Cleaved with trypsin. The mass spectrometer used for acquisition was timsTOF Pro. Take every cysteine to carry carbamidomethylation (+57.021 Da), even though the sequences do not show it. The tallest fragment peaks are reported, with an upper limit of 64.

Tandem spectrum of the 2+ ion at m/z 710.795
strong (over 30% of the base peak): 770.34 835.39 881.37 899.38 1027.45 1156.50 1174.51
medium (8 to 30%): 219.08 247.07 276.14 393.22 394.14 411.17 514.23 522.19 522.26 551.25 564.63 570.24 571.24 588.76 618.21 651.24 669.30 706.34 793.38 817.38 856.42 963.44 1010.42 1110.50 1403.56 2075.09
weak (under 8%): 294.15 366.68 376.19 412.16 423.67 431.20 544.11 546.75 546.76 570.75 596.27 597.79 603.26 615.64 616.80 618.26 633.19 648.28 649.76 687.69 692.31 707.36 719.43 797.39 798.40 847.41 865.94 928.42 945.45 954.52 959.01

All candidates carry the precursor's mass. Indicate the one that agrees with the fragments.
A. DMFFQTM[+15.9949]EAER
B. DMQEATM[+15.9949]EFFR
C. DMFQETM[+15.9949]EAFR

Option: C; peptide: DMFQETM[+15.9949]EAFR.

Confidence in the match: 99%
Identified fragments: 219.08: a2 | 247.07: b2 | 376.19: y3-NH3 | 393.22: y3 | 394.14: b3 | 514.23: y8^2+ | 522.19: b4 | 522.26: y4 | 651.24: b5 | 669.30: y5 | 770.34: y6 | 835.39: y7-CH4SO | 881.37: y7-H2O | 899.38: y7 | 963.44: y8-CH4SO | 1010.42: y8-NH3 | 1027.45: y8 | 1156.50: y9-H2O | 1174.51: y9